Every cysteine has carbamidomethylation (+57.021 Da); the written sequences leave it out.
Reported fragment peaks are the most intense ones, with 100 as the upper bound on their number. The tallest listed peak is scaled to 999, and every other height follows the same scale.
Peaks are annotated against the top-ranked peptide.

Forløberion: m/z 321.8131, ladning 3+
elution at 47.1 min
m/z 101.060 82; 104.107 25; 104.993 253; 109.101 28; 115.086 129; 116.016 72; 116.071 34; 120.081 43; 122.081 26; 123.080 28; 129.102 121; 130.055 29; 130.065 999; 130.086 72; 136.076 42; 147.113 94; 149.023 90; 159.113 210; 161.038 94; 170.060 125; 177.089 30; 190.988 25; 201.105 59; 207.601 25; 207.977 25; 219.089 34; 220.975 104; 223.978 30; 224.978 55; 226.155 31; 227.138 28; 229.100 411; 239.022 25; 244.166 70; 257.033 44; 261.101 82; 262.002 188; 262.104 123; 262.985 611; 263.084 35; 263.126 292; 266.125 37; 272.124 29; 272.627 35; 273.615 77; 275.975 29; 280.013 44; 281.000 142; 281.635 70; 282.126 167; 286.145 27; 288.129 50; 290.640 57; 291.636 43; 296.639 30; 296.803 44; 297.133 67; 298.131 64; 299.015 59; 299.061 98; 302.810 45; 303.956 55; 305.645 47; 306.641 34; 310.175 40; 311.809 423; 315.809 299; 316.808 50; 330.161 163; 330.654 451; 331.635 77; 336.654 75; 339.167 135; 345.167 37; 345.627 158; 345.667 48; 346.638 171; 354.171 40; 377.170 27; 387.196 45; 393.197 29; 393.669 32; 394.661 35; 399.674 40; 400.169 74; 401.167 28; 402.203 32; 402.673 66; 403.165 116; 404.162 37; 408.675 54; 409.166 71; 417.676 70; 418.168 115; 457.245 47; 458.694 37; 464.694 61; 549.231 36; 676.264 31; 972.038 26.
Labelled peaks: no ion series assigned
Candidate peptides: unidentified
Precursor neutral mass: 962.417 Da

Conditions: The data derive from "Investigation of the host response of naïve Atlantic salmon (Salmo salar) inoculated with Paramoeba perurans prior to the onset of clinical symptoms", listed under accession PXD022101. The biological material was derived from Salmo salar. Recorded for this sample: material: blood serum. Enzymatic digestion was performed using trypsin. Instrument: Q Exactive; fragmentation: HCD.